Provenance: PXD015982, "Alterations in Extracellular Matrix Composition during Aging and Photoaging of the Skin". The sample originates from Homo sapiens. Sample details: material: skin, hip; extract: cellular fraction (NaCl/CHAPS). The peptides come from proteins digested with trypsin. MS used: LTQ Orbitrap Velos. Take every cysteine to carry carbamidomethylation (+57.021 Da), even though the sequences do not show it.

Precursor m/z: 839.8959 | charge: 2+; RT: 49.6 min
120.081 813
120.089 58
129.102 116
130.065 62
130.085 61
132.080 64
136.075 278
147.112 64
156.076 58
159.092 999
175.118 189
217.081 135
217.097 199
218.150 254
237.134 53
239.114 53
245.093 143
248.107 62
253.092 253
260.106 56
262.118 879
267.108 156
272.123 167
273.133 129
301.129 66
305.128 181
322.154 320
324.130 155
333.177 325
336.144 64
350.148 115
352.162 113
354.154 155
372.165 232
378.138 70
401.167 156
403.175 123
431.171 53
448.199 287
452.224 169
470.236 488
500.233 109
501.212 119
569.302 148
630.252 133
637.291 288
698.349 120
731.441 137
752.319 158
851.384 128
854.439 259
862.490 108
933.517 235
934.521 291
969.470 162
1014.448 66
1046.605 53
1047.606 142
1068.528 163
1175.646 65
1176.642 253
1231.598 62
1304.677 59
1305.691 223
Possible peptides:
1. FNWYVDGVEVHN[+0.9840]AK - almost certain, 99%
Molecular formula: C78H107N19O23; Calculated mass: 1677.7787 Da; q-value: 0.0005; Measured neutral mass: 1677.777 Da; Residues the ladder does not order: F1-N2, G7-V8
Peak identities:
120.081 813 Imm-F
120.089 58 unknown
129.102 116 y_1-H2O
130.065 62 unknown
130.085 61 y_1-NH3
132.080 64 unknown
136.075 278 Imm-Y
147.112 64 y_1
156.076 58 unknown
159.092 999 Imm-W
175.118 189 unknown
217.081 135 unknown
217.097 199 unknown
218.150 254 y_2
237.134 53 internal VH
239.114 53 unknown
245.093 143 b_2-NH3
248.107 62 unknown
253.092 253 internal HN[+0.9840]
260.106 56 unknown
262.118 879 b_2
267.108 156 unknown
272.123 167 internal VDG
273.133 129 internal NW-CO
301.129 66 internal NW
305.128 181 unknown
322.154 320 internal WY-CO
324.130 155 internal HN[+0.9840]A
333.177 325 y_3
336.144 64 unknown
350.148 115 internal WY
352.162 113 internal VHN[+0.9840]
354.154 155 unknown
372.165 232 unknown
378.138 70 unknown
401.167 156 internal DGVE
403.175 123 unknown
431.171 53 b_3-NH3
448.199 287 b_3
452.224 169 y_4-H2O
470.236 488 y_4
500.233 109 unknown
501.212 119 unknown
569.302 148 y_5
630.252 133 unknown
637.291 288 unknown
698.349 120 y_6
731.441 137 unknown
752.319 158 unknown
851.384 128 unknown
854.439 259 y_8
862.490 108 unknown
933.517 235 unknown
934.521 291 unknown
969.470 162 y_9
1014.448 66 unknown
1046.605 53 unknown
1047.606 142 unknown
1068.528 163 y_10
1175.646 65 unknown
1176.642 253 unknown
1231.598 62 y_11
1304.677 59 unknown
1305.691 223 unknown